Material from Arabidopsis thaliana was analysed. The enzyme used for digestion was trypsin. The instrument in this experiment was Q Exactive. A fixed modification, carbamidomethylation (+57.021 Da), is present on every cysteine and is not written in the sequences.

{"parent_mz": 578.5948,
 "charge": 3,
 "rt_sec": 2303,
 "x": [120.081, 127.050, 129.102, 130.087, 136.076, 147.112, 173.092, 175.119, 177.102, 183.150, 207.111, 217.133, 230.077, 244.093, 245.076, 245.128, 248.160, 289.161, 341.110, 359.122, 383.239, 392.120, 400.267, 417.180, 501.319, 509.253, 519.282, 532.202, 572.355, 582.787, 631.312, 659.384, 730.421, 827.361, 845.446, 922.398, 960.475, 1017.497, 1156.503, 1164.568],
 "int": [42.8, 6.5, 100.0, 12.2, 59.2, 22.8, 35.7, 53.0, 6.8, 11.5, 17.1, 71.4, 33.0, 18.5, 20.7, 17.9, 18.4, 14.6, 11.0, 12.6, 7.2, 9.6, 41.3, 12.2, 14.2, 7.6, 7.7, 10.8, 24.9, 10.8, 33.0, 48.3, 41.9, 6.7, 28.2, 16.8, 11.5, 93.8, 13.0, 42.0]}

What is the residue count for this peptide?
The peptide is 17 residues long.

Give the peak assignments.
y1 175.119
y3 400.267
y4 501.319
y5 572.355
y6 659.384
y7 730.421
y8 845.446
y9 960.475
y10 1017.497
y10²⁺ 509.253
y11 1164.568
y11²⁺ 582.787
y12²⁺ 631.312
b3 230.077
b4 359.122
y3-NH3 383.239
b4-H2O 341.110
int AT 173.092
int PF-CO 217.133
int EN 244.093
int DE 245.076
int PF 245.128
int PFGD 417.180
int PFGDD 532.202
imm F 120.081

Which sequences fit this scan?
GGDENPFGDDASATPKR
Confidence in the match: almost certain

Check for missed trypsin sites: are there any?
Missed after K16; count 1.

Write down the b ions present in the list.
b3 and b4.

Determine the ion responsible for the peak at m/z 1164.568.
The annotation at m/z 1164.568 is y11, which stands for the last 11 residues (FGDDASATPKR), charge 1+.